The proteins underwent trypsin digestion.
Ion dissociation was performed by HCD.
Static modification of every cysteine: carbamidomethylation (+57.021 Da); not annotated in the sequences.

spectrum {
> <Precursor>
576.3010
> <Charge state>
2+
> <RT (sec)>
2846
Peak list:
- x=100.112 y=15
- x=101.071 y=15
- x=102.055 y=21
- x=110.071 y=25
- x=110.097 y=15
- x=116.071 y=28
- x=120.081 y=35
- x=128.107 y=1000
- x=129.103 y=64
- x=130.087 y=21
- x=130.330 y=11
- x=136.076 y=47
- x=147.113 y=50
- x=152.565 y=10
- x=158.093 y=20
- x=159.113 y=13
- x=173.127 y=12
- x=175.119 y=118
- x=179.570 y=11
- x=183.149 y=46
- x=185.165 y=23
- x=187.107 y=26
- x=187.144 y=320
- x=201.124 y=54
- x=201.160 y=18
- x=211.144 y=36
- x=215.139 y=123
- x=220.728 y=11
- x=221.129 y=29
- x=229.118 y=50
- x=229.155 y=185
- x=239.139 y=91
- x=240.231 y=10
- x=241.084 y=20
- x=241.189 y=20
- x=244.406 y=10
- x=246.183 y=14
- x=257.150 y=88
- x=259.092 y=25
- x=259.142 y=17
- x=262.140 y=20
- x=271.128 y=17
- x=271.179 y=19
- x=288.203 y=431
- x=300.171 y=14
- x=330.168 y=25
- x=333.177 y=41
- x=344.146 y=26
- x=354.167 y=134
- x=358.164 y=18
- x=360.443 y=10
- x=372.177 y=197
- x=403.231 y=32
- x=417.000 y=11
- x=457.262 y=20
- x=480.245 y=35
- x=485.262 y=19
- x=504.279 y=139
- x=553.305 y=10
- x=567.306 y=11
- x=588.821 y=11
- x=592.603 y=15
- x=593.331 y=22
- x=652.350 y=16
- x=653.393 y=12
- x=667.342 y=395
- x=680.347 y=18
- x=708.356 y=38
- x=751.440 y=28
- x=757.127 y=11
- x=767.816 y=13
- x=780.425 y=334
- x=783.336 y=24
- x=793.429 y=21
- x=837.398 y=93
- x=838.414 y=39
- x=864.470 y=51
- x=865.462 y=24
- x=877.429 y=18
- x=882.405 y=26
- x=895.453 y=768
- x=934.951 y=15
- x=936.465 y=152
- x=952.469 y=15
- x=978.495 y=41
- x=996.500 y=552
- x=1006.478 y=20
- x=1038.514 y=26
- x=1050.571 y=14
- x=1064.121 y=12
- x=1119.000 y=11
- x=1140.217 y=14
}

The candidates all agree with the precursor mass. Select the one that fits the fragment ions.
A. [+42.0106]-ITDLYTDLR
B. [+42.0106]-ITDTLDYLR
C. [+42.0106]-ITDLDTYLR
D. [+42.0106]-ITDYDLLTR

The answer is [+42.0106]-ITDLYTDLR, option A.

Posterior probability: 99%
Assigned peaks: 128.107 a1; 136.076 imm Y; 158.093 y1-17; 175.119 y1; 201.124 int(DL-28); 229.118 int(DL); 229.155 a2; 239.139 b2-18; 257.150 b2; 271.179 y2-17; 288.203 y2; 330.168 int(TDL); 354.167 b3-18; 372.177 b3; 403.231 y3; 485.262 b4; 504.279 y4; 667.342 y5; 780.425 y6; 895.453 y7; 978.495 y8-18; 996.500 y8